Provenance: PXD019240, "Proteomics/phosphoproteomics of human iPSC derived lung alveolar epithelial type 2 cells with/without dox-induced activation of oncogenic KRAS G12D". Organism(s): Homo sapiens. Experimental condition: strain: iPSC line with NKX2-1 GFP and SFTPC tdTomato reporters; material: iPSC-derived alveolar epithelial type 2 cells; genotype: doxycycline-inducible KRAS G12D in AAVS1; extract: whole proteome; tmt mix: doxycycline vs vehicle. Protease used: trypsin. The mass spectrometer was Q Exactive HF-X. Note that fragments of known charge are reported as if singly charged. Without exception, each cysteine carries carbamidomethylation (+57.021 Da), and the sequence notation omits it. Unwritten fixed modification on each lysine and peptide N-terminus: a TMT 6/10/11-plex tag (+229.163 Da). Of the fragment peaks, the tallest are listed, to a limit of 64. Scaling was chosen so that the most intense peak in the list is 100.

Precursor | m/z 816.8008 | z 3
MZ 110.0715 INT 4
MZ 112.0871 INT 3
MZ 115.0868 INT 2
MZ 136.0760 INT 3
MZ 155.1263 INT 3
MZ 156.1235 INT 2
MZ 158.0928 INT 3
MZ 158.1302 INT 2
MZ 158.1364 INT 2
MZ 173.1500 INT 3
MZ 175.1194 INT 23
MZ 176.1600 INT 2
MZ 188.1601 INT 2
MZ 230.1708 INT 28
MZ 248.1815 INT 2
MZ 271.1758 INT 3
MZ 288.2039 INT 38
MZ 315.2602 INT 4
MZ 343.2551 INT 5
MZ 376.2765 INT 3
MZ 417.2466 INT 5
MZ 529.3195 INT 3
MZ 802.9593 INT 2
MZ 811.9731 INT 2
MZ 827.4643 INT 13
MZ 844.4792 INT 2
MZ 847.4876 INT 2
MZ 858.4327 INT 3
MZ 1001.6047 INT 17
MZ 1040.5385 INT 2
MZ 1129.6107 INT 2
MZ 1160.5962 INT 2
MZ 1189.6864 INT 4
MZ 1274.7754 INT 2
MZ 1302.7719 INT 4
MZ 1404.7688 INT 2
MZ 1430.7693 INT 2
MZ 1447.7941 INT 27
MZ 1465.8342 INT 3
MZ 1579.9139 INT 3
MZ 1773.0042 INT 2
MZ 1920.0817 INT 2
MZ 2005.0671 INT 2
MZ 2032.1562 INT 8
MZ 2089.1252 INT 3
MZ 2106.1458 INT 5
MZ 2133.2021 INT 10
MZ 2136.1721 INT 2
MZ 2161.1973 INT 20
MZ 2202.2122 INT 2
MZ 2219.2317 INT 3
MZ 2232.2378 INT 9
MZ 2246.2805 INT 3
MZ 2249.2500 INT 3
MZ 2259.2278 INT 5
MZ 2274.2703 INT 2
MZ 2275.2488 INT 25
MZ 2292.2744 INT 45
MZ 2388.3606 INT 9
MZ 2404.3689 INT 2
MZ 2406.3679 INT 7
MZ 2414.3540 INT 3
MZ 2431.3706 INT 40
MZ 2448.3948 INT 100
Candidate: LGEKDTSLYRPALEELR
Reliability: confident
PTMs: only the fixed ones
Precursor error: +0.7 ppm
Matched intensity: 64%
Backbone bonds with an ion: 10 of 16
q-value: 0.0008
From protein: 26S proteasome non-ATPase regulatory subunit 2 (PSMD2, Q13200)
Position in protein: 63-79
Measured neutral mass: 2447.381 Da
Assigned peaks: 2448.3948 [prec], 288.2039 [y2], 230.1708 [tag ion], 1447.7941 [y12], 175.1194 [y1], 2161.1973 [b15], 1001.6047 [b5], 827.4643 [y7], 2133.2021 [a15], 2032.1562 [b14], 417.2466 [y3], 343.2551 [b1], 2106.1458 [y16], 315.2602 [a1], 1189.6864 [b7], 1302.7719 [b8], 158.0928 [y1-NH3], 112.0871 [imm(R-NH3)], 1465.8342 [b9], 2246.2805 [a16], 2089.1252 [y16-NH3], 271.1758 [y2-NH3], 529.3195 [b3], 136.0760 [imm(Y)], 1920.0817 [y14], 802.9593 [b10-NH3++], 1773.0042 [b12-NH3], 1430.7693 [y12-NH3], 2274.2703 [b16], 1129.6107 [y9-NH3], 1274.7754 [a8]